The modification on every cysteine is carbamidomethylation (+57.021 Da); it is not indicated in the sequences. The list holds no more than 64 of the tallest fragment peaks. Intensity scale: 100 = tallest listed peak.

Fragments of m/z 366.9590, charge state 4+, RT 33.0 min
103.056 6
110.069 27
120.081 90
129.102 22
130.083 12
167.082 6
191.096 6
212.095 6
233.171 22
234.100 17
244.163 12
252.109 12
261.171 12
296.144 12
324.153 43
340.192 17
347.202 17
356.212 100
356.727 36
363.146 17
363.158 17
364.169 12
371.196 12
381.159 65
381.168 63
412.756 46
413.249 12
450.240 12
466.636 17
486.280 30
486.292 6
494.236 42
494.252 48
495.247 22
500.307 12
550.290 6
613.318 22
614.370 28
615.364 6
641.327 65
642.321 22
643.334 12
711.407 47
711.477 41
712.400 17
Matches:
* HWGLFLPNKQPK (99%)
Mods: none
Chemical formula: C71H105N19O15
Intensity explained: 64%
Bonds covered: 8 of 11
Measured neutral mass: 1463.807 Da
Peak annotations:
244.163: y2
500.307: y4
614.370: y5
711.407: y6
356.212: y6++
412.756: y7++
486.292: y8++
324.153: b2
381.168: b3
494.252: b4
641.327: b5
129.102: y1-H2O
130.083: y1-NH3
363.158: b3-H2O
296.144: a2
613.318: a5
110.069: immonium H
120.081: immonium F
495.247: b4 isotope
615.364: y5 isotope
642.321: b5 isotope
643.334: b5 2nd isotope
712.400: y6 isotope

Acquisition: The sample was obtained from Vitis vinifera. Apoplastic fluid from vacuum-infiltrated leaves; proteins precipitated with ammonium acetate in methanol, separated by 1D gel into two fractions, in-gel trypsin digestion; nanoLC425 Eksigent coupled to a TripleTOF 6600, search against NCBI Vitis vinifera. Proteolysis was carried out with trypsin. The spectra were recorded on TripleTOF 6600.